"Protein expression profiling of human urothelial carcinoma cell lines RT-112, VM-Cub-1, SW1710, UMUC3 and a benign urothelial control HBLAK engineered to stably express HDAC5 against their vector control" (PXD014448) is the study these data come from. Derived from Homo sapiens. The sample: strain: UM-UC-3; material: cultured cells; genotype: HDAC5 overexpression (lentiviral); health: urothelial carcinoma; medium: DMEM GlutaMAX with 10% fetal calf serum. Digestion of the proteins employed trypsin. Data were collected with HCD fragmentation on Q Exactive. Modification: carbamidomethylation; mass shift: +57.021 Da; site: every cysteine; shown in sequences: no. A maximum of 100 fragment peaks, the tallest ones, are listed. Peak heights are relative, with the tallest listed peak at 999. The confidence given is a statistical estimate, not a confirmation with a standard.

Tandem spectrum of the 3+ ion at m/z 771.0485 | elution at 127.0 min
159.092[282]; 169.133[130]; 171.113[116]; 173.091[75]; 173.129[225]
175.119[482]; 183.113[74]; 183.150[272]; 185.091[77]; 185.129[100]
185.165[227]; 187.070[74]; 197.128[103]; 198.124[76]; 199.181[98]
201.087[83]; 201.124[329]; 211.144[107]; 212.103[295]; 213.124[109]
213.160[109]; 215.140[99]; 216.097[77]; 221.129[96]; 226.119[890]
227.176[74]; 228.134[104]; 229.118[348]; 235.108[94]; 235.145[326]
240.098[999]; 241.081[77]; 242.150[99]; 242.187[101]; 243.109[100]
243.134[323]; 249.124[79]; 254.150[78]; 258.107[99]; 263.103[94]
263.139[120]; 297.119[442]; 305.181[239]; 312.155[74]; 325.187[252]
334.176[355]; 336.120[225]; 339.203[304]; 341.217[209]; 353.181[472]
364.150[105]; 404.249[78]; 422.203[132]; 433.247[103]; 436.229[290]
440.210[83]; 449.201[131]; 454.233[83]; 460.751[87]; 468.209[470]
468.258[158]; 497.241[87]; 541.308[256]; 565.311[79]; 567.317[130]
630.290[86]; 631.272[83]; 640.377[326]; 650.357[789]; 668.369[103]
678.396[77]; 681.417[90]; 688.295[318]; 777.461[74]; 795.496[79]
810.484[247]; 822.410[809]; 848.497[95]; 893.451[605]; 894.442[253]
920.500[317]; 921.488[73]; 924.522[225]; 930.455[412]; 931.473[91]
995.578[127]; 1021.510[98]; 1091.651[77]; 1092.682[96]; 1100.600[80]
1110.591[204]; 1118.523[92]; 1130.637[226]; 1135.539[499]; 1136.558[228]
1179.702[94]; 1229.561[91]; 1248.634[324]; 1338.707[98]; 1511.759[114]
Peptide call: (pyro)-QQLDYGIYVINQAGDTIFNR 99%
Molecular formula: C104H155N27O33 | Calculated monoisotopic mass: 2310.1281 Da | Mass error: -1.9 ppm | Matched intensity: 39% | Cleavages seen: 13 of 19 | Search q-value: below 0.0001 | From protein: Beta-1,4-galactosyltransferase 1 (B4GALT1, P15291) | Taxon: Homo sapiens | Measured neutral mass: 2310.124 Da
What each peak is: 175.12 y1; 212.10 a2; 240.10 b2; 325.19 a3; 334.18 internal YGI; 336.12 internal DYG; 353.18 b3; 433.25 internal GIYV; 436.23 y3; 449.20 internal LDYG; 468.21 b4; 497.24 internal YGIY; 631.27 b5; 650.36 y5; 688.30 b6; 822.41 y7; 893.45 y8; 1021.51 y9; 1118.52 y10-NH3; 1135.54 y10; 1248.63 y11